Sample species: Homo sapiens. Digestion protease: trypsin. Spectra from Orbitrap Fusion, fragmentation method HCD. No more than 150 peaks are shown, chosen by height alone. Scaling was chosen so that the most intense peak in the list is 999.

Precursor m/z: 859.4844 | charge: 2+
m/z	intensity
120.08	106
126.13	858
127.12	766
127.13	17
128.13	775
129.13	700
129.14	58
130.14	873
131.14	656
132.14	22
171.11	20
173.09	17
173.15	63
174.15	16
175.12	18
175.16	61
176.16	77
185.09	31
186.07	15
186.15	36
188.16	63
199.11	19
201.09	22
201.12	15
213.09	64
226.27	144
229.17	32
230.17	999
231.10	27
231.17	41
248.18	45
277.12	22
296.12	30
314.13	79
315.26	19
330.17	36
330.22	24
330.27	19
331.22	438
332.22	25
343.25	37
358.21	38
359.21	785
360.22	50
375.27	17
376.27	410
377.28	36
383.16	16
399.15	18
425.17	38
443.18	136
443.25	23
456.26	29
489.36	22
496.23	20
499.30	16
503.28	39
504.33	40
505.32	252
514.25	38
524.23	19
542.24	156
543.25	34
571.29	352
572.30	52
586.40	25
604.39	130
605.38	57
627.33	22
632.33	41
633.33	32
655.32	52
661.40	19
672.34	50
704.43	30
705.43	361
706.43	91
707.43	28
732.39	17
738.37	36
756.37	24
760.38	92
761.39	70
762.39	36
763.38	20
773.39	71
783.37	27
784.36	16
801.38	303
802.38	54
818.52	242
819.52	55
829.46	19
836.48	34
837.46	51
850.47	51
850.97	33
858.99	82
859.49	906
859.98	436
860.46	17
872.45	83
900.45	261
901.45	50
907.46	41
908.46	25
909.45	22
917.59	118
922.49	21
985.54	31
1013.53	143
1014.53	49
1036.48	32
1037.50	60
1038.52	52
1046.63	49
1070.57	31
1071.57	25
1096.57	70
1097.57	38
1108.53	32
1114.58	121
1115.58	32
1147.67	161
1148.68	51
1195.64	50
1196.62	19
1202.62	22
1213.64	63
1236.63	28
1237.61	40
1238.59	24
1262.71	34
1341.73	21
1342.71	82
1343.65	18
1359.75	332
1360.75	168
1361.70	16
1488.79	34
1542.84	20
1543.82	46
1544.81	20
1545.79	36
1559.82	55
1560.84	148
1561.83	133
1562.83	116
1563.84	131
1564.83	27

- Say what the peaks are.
  376.27 y1 +K(tmt), 505.32 y2 +E, 604.39 y3 +V, 705.43 y4 +T, 818.52 y5 +I, 917.59 y6 +V, 1046.63 y7 +E, 1147.67 y8 +T, 1262.71 y9 +D, 1359.75 y10 +P, 359.21 b1 +(tmt)-E, 456.26 b2 +P, 571.29 b3 +D, 672.34 b4 +T, 801.38 b5 +E, 900.45 b6 +V, 1013.53 b7 +I, 1114.58 b8 +T, 1213.64 b9 +V, 1342.71 b10 +E, 1341.73 y10-H2O, 783.37 b5-H2O, 1096.57 b8-H2O, 1195.64 b9-H2O, 331.22 a1, 773.39 a5, 872.45 a6, 985.54 a7, 850.47 prec-H2O++, 859.49 prec++, 185.09 internal PD-CO, 201.12 internal TV, 213.09 internal PD, 231.10 internal TE, 296.12 internal PDT-H2O, 314.13 internal PDT, 330.17 internal TEV, 443.18 internal PDTE, 443.25 internal TEVI, 542.24 internal PDTEV, 230.17 intact tag, 126.13 tag reporter, 127.12 tag reporter, 127.13 tag reporter, 128.13 tag reporter, 129.13 tag reporter, 129.14 tag reporter, 130.14 tag reporter, 131.14 tag reporter, 132.14 tag reporter isotope, 231.17 intact tag isotope, 332.22 a1 isotope, 360.22 b1 isotope, 377.28 y1 isotope, 543.25 internal PDTEV isotope, 572.30 b3 isotope, 706.43 y4 isotope, 707.43 y4 2nd isotope, 784.36 b5-H2O isotope, 802.38 b5 isotope, 819.52 y5 isotope, 850.97 prec-H2O++ isotope, 859.98 prec++ isotope, 901.45 b6 isotope, 1014.53 b7 isotope, 1097.57 b8-H2O isotope, 1115.58 b8 isotope, 1148.68 y8 isotope, 1360.75 y10 isotope

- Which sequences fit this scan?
  (tmt)-EPDTEVITVEK(tmt) (confidence 0.99)

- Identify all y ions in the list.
  y1, y2, y3, y4, y5, y6, y7, y8, y9 and y10.

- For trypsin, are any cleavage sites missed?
  No site was missed.

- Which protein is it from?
  Bcl-2-like protein 13 (BCL2L13, Q9BXK5), residues 359 to 369.

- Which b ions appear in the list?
  b1, b2, b3, b4, b5, b6, b7, b8, b9 and b10.